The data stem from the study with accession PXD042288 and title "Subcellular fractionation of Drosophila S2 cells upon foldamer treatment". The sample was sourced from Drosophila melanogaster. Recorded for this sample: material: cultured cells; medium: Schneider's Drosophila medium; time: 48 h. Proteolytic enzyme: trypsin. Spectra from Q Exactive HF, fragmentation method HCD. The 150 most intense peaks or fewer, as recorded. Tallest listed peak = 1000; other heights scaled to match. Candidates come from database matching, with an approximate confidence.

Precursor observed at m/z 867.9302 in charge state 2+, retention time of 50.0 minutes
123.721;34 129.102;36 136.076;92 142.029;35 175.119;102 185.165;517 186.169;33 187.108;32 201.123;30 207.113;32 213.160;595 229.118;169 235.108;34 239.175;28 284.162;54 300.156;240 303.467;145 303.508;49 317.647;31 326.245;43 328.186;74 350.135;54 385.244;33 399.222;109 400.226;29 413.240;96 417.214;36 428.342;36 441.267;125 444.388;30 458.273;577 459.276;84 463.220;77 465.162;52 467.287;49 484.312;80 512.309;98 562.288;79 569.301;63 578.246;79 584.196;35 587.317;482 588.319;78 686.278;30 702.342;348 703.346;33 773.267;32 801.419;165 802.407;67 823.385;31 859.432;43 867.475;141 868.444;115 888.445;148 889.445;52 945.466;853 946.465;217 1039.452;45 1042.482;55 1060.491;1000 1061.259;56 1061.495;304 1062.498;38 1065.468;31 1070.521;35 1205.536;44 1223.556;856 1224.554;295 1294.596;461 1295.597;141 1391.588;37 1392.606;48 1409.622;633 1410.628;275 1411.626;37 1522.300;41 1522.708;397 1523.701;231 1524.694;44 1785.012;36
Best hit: LVLDAYDGSVDEPSVR, 99%
Modifications: none | Molecular formula: C75H119N19O28 | Monoisotopic mass: 1733.8472 Da | Precursor error: -0.8 ppm | Bond coverage: 12 of 15 | Protein match: Probable serine hydrolase (kraken, O18391) | Location: 207-222 | Species: Drosophila melanogaster | Observed mass: 1733.846 Da
Fragment ions:
ion	m/z
y1+	175.119
y4+	458.273
y5+	587.317
y6+	702.342
y7+	801.419
y8+	888.445
y9+	945.466
y10+	1060.491
y11+	1223.556
y12+	1294.596
y13+	1409.622
y14+	1522.708
b2+	213.160
b3+	326.245
b4+	441.267
b5+	512.309
y5-H2O+	569.301
y10-H2O+	1042.482
y11-H2O+	1205.536
y13-NH3+	1392.606
a2+	185.165
a5+	484.312
internal-SV	187.108
internal-LD-CO	201.123
internal-AY-CO	207.113
internal-LD	229.118
internal-AY	235.108
internal-PSV	284.162
internal-LDA	300.156
internal-VLD	328.186
internal-DAY	350.135
internal-VLDA	399.222
internal-LDAY	463.220
internal-DAYD	465.162
imm(Y)	136.076
a2+ 13C	186.169
internal-VLDA 13C	400.226
y4+ 13C	459.276
y5+ 13C	588.319
y6+ 13C	703.346
y8+ 13C	889.445
y9+ 13C	946.465
y10+ 13C	1061.495
y10+ 13C2	1062.498
y11+ 13C	1224.554
y12+ 13C	1295.597
y13+ 13C	1410.628
y13+ 13C2	1411.626
y14+ 13C	1523.701
y14+ 13C2	1524.694